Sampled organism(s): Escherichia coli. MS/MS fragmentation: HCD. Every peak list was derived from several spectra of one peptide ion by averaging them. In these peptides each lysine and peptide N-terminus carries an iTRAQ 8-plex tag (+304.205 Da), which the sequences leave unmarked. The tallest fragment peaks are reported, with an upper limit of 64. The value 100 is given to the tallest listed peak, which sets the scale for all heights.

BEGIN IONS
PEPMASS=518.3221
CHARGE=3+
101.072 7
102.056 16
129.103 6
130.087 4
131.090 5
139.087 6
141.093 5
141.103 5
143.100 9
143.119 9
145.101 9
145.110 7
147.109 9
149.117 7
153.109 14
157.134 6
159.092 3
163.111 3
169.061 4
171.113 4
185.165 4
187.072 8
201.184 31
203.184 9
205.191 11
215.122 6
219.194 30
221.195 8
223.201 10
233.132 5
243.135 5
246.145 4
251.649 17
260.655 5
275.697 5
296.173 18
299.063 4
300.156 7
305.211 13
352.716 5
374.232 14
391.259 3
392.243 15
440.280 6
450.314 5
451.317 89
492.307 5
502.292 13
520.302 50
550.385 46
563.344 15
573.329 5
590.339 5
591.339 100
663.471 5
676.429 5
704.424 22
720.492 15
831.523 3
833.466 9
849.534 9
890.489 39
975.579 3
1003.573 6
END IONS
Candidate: SQAIEGLVK
Probability: 99%
Elemental formula: C55[13C]14H121N17[15N]2O20
Matched intensity: 64%
Organism: Escherichia coli
Stretches of unproven order: none
Annotated peaks: {"591.339": "b(3)+", "451.317": "y(1)+", "520.302": "b(2)+", "550.385": "y(2)+", "890.489": "b(6)+", "704.424": "b(4)+", "102.056": "immonium E", "563.344": "a(3)+", "720.492": "y(4)+", "392.243": "b(1)+", "502.292": "b(2)-H2O+", "305.211": "intact tag", "143.119": "internal GL-CO", "833.466": "b(5)+", "849.534": "y(5)+", "187.072": "internal EG", "300.156": "internal IEG", "101.072": "immonium Q", "1003.573": "b(7)+", "243.135": "internal IE", "492.307": "a(2)+", "275.697": "y(2)++", "663.471": "y(3)+", "676.429": "a(4)+", "573.329": "b(3)-H2O+", "169.061": "internal EG-H2O", "171.113": "internal GL", "831.523": "y(5)-H2O+", "975.579": "a(7)+"}